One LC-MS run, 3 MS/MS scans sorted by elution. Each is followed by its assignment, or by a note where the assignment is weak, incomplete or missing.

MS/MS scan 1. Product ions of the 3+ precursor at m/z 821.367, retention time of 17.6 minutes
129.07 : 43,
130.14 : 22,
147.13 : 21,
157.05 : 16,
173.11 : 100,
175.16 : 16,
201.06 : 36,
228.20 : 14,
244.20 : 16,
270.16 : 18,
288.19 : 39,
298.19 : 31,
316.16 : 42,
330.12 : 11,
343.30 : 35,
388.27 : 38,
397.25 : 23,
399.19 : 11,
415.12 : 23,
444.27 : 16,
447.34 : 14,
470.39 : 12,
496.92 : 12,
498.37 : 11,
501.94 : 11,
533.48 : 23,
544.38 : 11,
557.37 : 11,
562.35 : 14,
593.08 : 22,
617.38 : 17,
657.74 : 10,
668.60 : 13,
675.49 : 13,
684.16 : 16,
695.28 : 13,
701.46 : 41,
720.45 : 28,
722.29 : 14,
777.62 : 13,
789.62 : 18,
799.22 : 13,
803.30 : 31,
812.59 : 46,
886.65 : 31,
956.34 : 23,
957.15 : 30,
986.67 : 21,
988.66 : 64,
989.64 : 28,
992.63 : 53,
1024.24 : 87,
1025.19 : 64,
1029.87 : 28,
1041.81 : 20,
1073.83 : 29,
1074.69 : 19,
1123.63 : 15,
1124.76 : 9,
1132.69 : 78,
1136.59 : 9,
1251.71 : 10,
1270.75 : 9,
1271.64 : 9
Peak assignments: none made
Possible sequences: no confident match
Measured neutral mass: 2461.079 Da

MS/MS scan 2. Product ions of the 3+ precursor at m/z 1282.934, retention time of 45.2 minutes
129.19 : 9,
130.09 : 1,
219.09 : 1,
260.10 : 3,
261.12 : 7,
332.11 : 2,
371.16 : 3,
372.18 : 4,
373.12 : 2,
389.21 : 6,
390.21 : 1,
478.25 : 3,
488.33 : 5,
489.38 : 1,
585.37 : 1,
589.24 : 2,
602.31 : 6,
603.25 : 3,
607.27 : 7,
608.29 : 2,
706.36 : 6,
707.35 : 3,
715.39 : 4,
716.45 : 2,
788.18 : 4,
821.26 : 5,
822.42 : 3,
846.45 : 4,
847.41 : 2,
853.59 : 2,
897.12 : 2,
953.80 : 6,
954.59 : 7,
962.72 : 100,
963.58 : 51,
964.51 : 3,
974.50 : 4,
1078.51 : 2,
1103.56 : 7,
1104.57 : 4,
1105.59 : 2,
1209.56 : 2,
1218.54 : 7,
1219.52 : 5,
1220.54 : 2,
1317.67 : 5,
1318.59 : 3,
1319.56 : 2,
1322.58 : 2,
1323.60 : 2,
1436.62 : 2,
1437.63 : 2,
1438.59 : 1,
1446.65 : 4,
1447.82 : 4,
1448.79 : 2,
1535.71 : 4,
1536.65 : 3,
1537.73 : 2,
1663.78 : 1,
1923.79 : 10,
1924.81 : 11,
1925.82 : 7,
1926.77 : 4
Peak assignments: none made
Possible sequences: unknown
Measured neutral mass: 3845.780 Da

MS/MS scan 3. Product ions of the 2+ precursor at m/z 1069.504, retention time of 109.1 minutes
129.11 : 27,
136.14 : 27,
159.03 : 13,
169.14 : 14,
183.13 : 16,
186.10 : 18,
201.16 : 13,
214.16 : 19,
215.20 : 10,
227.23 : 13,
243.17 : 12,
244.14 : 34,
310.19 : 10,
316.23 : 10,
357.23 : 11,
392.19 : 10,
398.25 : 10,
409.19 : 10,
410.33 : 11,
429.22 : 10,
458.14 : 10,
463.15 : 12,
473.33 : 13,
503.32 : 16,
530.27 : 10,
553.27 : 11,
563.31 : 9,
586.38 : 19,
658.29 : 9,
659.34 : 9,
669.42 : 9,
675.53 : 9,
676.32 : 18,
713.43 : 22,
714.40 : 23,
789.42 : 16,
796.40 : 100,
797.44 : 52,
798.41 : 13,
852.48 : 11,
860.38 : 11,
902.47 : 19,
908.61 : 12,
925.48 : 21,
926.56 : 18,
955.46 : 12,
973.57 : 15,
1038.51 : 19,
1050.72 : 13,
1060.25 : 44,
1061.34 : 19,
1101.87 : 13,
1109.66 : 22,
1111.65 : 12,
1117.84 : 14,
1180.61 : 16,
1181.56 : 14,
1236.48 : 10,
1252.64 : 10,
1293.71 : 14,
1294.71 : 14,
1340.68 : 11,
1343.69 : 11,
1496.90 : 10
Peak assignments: none made
Possible sequences: unassigned
Measured neutral mass: 2136.993 Da

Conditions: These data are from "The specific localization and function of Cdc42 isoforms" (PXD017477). Taxonomy: Homo sapiens. The study asks whether the two splice isoforms of CDC42, the ubiquitous (CDC42u) and the brain isoform (CDC42b), bind different partners. GFP-tagged constitutively active forms of each isoform, and a GFP-only control, were expressed in HEK cells and pulled down with GFP-Trap beads. Co-precipitated proteins were identified by LC-MS/MS with 4 replicates per condition. Recorded for this sample: strain: HEK; material: cell lysate; extract: GFP-Trap immunoprecipitation, on-bead trypsin/LysC digest; time: 2 days after transfection. Digestion enzyme: trypsin. Fragmentation by HCD; spectra measured on Orbitrap Fusion. MS2 resolution: low (0.5 m/z tolerance).